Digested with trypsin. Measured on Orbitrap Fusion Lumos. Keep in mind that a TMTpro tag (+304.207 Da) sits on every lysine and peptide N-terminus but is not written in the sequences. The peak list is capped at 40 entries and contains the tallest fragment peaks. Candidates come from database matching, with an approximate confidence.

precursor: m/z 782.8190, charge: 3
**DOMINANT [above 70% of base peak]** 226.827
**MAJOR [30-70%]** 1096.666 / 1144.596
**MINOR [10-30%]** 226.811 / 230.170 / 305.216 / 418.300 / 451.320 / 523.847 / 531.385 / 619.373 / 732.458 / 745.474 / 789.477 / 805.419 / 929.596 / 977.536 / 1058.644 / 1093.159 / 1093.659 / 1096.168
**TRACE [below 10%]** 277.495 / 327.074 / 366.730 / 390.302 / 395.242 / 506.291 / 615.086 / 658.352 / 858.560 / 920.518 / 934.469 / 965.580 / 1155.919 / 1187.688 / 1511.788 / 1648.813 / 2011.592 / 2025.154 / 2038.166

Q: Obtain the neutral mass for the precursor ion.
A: The value is 2345.435 Da, the product of (m/z − 1.00728) and 3.

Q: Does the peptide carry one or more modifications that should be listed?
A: None.

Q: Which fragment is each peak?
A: 451.320 -> y1 +K, 523.847 -> y3(2+) +YK, 418.300 -> b1 +L, 531.385 -> b2 +I, 745.474 -> b4 +VD, 858.560 -> b5 +L, 929.596 -> b6 +A, 1058.644 -> b7 +E, 1187.688 -> b8 +E, 390.302 -> a1, 305.216 -> tag ion

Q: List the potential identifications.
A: LIVDLAEELYKK
Confidence: 99%
Next best: n/a